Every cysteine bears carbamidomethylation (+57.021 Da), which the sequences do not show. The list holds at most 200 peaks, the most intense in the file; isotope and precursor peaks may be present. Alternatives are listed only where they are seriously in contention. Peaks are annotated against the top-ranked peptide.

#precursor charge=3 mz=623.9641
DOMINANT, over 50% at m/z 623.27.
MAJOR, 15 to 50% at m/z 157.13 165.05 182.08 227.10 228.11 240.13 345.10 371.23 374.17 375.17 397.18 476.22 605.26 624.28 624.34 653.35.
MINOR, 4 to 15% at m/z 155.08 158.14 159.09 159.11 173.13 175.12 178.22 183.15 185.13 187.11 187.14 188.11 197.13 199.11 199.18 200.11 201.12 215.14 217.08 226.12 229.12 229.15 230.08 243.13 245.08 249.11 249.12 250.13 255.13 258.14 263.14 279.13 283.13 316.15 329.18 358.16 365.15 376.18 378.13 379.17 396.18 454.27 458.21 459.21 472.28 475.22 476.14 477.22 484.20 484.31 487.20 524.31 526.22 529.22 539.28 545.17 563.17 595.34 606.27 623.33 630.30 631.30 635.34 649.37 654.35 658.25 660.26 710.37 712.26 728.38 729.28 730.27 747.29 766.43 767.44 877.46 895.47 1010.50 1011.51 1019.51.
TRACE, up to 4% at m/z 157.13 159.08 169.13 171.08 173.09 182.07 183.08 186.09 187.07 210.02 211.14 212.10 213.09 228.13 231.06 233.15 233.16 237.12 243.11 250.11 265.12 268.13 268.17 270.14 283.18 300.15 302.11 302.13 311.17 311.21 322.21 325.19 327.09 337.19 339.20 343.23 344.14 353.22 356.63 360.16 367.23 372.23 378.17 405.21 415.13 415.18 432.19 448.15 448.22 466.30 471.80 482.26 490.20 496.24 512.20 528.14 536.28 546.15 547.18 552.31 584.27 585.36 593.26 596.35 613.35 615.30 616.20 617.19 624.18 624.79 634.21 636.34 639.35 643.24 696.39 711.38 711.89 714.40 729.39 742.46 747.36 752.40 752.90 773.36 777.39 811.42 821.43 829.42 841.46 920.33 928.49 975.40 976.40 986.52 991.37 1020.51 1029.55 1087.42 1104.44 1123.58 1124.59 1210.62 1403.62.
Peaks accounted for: 157.13 a2, 182.08 y1, 653.35 y5, 345.10 int. DDN, 371.23 int. IEK, 283.13 y2, 524.31 y4, 660.26 b6, 185.13 b2, 1010.50 y8, 766.43 y6, 529.22 b5, 654.35 y5 isotope, 729.28 b7-H2O, 484.31 int. IEKL, 730.27 b7-NH3, 1011.51 y8 isotope, 476.14 int. DDNM, 767.44 y6 isotope, 877.46 y7-H2O, 635.34 y5-H2O, 895.47 y7, 472.28 int. EKLT, 316.15 int. SLD, 358.16 int. LDE, 487.20 int. DEIE, 158.14 a2 isotope, 747.29 b7, 353.22 int. IEK-H2O, 183.08 y1 isotope, 1123.58 y9, 975.40 b9, 1104.44 b10, 512.20 b5-NH3, 636.34 y5-H2O isotope, 448.15 int. DNMS, 976.40 b9 isotope, 1210.62 y10, 300.15 b3, 643.24 b6-NH3, 1087.42 b10-NH3, 265.12 y2-H2O, 343.23 int. KLT, 415.18 b4, 372.23 int. IEK isotope, 1124.59 y9 isotope, 344.14 int. IDD
Best candidate: AIDDNMSLDEIEKLTY
How sure: 99%
Elemental formula: C80H128N18O31S
Precursor mass error: -0.5 ppm
Explained intensity: 27%
Organism: Homo sapiens
Cleavage: one end was not made by the enzyme

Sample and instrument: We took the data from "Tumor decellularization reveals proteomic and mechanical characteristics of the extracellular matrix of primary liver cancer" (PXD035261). The sample was taken from Homo sapiens. Proteolysis: trypsin. MS/MS on Orbitrap Fusion Lumos, fragmentation by HCD.